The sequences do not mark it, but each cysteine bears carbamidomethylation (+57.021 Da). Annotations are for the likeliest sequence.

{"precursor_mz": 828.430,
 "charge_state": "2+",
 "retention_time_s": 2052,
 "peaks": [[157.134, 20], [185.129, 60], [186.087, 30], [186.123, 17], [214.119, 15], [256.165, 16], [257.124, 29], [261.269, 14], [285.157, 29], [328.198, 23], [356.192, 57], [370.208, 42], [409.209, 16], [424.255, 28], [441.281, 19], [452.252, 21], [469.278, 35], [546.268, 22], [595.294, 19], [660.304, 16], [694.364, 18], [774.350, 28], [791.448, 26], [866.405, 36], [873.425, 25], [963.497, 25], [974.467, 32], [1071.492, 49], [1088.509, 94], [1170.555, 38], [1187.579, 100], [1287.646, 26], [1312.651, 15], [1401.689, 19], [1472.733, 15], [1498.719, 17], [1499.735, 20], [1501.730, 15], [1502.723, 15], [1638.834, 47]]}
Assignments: 409.21 -> y3; 546.27 -> y4; 660.30 -> y5; 774.35 -> y6; 873.43 -> y7; 974.47 -> y8; 1088.51 -> y9; 1187.58 -> y10; 185.13 -> b2; 256.17 -> b3; 370.21 -> b4; 469.28 -> b5; 1071.49 -> y9-NH3; 1170.56 -> y10-NH3; 452.25 -> b5-NH3; 157.13 -> a2; 441.28 -> a5; 186.09 -> AN internal; 186.12 -> NV-CO internal; 214.12 -> NV internal; 257.12 -> AAN internal; 285.16 -> ANV internal; 356.19 -> AANV internal
Possible peptides: {"IAANVVNTVNNHFDK": "99%"}
Molecular formula: C72H114N22O23 | Intensity explained: 68% | Backbone bonds with an ion: 11 of 14 | Neutral mass: 1654.845 Da

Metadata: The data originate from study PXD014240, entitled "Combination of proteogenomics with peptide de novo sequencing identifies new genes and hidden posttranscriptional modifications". Taxonomy: Sordaria macrospora. Sample details: strain: R19027 (wild type); genotype: wild type; genome: PRJNA391581; material: mycelium; time: 7 days; medium: BMM liquid medium; method: trypsin digestion, pH 8. For digestion, trypsin was used.